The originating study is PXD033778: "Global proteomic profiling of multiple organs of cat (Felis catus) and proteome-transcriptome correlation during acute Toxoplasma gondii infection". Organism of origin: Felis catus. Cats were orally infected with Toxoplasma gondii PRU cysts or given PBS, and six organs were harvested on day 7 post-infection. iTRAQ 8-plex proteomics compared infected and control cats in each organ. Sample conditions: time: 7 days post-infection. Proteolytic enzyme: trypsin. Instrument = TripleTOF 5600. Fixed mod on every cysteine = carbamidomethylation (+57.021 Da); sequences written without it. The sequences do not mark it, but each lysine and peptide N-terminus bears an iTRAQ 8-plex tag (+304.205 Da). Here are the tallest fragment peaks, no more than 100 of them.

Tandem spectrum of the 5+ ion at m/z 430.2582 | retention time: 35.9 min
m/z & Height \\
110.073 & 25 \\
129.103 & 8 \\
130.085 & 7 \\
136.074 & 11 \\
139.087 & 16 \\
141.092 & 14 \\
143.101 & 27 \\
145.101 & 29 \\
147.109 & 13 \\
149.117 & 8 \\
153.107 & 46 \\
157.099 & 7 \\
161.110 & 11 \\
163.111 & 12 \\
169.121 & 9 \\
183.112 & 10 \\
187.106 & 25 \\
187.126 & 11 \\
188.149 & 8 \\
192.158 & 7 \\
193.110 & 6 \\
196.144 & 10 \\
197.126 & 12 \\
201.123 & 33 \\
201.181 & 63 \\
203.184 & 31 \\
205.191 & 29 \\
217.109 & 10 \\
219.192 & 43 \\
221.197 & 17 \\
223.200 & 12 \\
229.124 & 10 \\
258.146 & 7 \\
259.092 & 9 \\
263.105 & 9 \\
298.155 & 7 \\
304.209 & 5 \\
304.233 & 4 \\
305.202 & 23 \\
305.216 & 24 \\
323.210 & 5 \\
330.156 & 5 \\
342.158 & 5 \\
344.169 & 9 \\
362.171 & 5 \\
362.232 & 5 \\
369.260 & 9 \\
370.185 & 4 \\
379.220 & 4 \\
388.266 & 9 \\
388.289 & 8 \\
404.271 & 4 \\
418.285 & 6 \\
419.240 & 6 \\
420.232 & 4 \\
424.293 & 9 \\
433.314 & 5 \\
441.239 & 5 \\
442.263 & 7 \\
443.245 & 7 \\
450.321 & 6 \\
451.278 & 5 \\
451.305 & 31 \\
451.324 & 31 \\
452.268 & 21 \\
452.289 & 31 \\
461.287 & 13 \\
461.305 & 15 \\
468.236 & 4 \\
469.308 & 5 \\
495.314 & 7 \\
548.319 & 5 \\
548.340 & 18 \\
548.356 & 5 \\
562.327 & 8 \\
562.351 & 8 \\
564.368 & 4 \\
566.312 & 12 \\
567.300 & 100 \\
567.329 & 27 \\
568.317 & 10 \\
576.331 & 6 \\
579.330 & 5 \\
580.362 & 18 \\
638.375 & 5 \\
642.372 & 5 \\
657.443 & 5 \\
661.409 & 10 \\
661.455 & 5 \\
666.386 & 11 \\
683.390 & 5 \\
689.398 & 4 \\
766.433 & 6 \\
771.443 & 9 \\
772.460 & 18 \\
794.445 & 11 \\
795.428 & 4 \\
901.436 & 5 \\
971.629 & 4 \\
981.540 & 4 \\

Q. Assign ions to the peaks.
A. 305.22 = whole tag | 424.29 = a1 | 433.31 = y1-H2O | 451.32 = y1 | 452.29 = b1 | 562.35 = y2-H2O | 580.36 = y2 | 638.38 = a3 | 661.41 = b6-H2O++ | 666.39 = b3 | 794.45 = b4

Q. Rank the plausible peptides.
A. FDVQLKDLEK
Certainty: 0.99

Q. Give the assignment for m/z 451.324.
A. m/z 451.324 is identified as y1, representing the last residue (K), charge 1+.